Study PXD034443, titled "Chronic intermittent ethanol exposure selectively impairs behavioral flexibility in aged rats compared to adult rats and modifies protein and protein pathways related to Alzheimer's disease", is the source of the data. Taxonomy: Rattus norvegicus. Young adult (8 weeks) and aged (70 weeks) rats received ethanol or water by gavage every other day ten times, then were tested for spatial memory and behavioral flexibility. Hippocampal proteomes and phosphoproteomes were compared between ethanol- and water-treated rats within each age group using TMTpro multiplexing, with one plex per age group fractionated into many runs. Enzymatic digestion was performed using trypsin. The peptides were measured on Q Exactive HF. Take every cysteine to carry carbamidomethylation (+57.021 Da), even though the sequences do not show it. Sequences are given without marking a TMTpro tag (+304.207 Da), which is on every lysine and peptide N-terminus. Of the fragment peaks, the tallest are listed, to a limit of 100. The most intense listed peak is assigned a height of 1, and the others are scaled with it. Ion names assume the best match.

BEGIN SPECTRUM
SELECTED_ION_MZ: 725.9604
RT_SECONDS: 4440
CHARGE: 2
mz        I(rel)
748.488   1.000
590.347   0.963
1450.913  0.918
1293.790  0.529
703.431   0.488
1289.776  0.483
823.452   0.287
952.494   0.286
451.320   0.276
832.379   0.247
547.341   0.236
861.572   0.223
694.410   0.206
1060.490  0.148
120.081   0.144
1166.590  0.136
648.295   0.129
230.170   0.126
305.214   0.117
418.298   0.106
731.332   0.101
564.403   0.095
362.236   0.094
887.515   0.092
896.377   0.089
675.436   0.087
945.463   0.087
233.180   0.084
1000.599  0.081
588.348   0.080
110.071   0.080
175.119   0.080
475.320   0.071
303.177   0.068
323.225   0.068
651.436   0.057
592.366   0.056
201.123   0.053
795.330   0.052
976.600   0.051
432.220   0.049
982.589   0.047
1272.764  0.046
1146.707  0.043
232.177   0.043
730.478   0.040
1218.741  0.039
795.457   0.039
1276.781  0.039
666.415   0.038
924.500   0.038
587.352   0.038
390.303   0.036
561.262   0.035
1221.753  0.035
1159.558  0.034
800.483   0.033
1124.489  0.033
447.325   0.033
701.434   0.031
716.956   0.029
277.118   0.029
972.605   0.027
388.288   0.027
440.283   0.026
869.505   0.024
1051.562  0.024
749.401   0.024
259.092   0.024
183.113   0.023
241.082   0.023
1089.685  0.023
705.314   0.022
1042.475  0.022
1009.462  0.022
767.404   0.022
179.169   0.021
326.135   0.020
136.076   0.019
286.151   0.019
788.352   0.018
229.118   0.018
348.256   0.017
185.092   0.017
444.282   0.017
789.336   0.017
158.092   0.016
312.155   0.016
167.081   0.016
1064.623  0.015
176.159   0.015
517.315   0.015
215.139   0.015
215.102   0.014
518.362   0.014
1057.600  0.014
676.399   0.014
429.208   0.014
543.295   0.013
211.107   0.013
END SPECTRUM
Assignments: 451.320 -> y1 +K; 564.403 -> y2 +I; 651.436 -> y3 +S; 748.488 -> y4 +P; 861.572 -> y5 +I; 976.600 -> y6 +D; 1089.685 -> y7 +L; 362.236 -> b1 +G; 475.320 -> b2 +L; 590.347 -> b3 +D; 703.431 -> b4 +I; 800.483 -> b5 +P; 887.515 -> b6 +S; 1000.599 -> b7 +I; 730.478 -> y4-H2O; 869.505 -> b6-H2O; 982.589 -> b7-H2O; 447.325 -> a2; 675.436 -> a4; 972.605 -> a7; 716.956 -> precursor-H2O^2; 1450.913 -> precursor; 305.214 -> whole tag
Putative IDs:
  GLDIPSIK, 99%
Formula: C54[13C]14H117N11[15N]4O18 | Calculated mass: 1449.9052 Da | Precursor mass error: +0.7 ppm | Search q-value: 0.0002 | Organism: Rattus norvegicus | Observed mass: 1449.906 Da